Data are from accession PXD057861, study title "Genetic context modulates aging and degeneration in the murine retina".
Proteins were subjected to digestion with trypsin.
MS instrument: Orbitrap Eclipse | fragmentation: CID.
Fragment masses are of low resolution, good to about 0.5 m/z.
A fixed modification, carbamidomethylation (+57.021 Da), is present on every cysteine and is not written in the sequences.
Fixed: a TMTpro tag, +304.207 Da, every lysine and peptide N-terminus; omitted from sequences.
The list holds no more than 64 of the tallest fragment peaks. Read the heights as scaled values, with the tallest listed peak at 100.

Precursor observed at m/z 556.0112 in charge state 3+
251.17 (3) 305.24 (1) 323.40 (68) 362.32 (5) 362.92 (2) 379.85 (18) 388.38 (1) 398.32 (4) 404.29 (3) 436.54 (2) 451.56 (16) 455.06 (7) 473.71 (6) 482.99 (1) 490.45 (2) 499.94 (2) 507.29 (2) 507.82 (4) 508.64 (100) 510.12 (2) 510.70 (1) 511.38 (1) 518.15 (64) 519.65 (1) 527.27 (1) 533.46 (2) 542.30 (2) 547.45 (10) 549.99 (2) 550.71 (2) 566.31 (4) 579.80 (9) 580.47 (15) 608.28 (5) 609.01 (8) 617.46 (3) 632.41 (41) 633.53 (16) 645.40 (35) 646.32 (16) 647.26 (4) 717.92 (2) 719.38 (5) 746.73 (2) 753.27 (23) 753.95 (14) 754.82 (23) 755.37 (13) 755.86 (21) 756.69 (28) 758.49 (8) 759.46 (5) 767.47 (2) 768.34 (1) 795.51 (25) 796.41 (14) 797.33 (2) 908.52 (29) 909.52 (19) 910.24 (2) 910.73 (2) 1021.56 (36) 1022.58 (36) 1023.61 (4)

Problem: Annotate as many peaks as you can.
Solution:
y3++: 323.40
y6++: 518.15
b3: 632.41
b6: 1021.56
y3: 645.40
b5: 908.52
b4: 795.51
b5 isotope: 909.52
y4++: 379.85
b3 isotope: 633.53
y3 isotope: 646.32
b4 isotope: 796.41
b7++: 579.80
y4: 758.49
b8++: 608.28
y4 isotope: 759.46
b4++: 398.32
y7-H2O++: 566.31
b1: 404.29
y5++: 436.54
prec-H2O+++: 549.99

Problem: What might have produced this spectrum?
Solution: VIDYILHGK, near certain, 99%

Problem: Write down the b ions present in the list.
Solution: b1, b3, b4, b5, b6, b7 and b8.

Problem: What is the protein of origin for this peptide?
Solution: Rod cGMP-specific 3',5'-cyclic phosphodiesterase subunit alpha (Pde6a, P27664), residues 318 to 326; the same sequence is also encoded elsewhere (other genes: 1).

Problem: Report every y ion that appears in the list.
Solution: y3, y4, y5 and y6.